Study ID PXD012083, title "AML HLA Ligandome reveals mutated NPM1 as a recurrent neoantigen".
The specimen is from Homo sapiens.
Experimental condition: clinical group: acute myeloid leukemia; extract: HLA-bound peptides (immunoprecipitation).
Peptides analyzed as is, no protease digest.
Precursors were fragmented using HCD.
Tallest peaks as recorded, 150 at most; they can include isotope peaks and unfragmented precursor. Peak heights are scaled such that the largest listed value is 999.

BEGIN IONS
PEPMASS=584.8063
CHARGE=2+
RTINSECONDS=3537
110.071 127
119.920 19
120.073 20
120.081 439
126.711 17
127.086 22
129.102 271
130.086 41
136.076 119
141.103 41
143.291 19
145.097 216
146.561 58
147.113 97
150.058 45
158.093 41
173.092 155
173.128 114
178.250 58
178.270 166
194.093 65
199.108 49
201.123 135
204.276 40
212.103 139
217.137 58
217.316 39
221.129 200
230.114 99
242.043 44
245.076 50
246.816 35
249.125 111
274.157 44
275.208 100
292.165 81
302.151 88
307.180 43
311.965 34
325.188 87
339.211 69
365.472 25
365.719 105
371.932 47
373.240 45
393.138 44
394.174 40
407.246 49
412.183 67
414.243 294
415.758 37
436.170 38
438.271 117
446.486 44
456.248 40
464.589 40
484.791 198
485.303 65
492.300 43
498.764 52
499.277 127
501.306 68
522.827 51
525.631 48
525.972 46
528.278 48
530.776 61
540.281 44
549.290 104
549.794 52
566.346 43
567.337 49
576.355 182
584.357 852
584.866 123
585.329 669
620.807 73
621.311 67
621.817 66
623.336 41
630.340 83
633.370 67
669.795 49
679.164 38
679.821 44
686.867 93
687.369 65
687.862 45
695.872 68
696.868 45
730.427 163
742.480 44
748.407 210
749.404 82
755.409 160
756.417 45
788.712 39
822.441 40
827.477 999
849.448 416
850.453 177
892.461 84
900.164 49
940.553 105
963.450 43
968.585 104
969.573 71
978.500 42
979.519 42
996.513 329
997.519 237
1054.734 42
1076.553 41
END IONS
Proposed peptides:
* ATFTYFYKK, secure
PTMs: none; Chemical formula: C59H81N11O14; Mass error: +1.4 ppm; Matched intensity: 29%; Backbone bonds with an ion: 7 of 8; Protein match: Squalene monooxygenase (SQLE, Q14534); Residues the ladder does not order: Y5-F6
Identified fragments:
Imm-F	120.081
y_1-H2O	129.102
y_1-NH3	130.086
Imm-Y	136.076
a_2	145.097
y_1	147.113
b_2	173.092
y_2	275.208
a_3	292.165
b_3-H2O	302.151
y_3	438.271
y_7 2+	498.764
y_8-H2O 2+	540.281
y_8 2+	549.290
y_8 2+ iso1	549.794
y_5	748.407
y_5 iso1	749.404
y_6	849.448
y_6 iso1	850.453
y_7-H2O	978.500
y_7	996.513
y_7 iso1	997.519